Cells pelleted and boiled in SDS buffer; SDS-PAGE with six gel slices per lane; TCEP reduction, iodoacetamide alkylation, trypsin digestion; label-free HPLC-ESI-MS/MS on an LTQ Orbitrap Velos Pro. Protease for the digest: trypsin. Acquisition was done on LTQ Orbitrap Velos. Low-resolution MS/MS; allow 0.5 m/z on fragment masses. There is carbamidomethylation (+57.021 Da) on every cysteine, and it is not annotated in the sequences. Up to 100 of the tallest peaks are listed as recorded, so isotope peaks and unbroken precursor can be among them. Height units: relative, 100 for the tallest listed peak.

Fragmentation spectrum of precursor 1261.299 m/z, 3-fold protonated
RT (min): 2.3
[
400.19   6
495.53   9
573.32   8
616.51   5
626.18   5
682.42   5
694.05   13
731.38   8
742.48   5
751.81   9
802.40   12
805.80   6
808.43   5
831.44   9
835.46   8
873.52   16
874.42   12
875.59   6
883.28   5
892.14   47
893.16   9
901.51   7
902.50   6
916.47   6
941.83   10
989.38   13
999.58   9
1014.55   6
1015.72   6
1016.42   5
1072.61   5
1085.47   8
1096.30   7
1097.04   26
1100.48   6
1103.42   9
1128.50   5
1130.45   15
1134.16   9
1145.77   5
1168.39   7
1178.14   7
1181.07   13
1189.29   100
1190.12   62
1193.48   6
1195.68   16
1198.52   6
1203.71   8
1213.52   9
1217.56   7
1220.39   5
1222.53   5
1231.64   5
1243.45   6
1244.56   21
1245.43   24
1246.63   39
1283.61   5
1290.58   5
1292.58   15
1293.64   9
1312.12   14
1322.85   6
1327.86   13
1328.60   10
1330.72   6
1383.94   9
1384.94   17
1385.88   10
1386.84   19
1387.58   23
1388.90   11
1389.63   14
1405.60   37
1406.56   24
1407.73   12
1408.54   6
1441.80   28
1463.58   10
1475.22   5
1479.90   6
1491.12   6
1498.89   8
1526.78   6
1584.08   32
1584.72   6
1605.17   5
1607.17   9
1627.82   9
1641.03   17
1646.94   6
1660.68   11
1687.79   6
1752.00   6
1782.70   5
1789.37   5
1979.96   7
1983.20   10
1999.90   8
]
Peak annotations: {"573.32": "y5", "616.51": "b6", "694.05": "y13++", "731.38": "b7", "751.81": "y14++ or b14++", "802.40": "b8", "873.52": "y8", "892.14": "y17++", "901.51": "b9", "941.83": "y18++", "1014.55": "b10", "1085.47": "y10-H2O", "1097.04": "y21++", "1103.42": "y10", "1189.29": "y23++", "1283.61": "b25++", "1292.58": "b12", "1293.64": "b12 isotope", "1384.94": "y26++", "1386.84": "y13", "1387.58": "b13-H2O", "1388.90": "b27-H2O++", "1405.60": "b13", "1406.56": "b13 isotope", "1491.12": "y28++", "1584.08": "y30++", "1646.94": "b32-H2O++", "1979.96": "y19-NH3", "1999.90": "b19"}
First choice: GVQAM[Oxidation]LDAVIDYLPSPVDVPAIN[Deamidated]GILDDGKDTPAER, low, 40%
Measured neutral mass: 3780.875 Da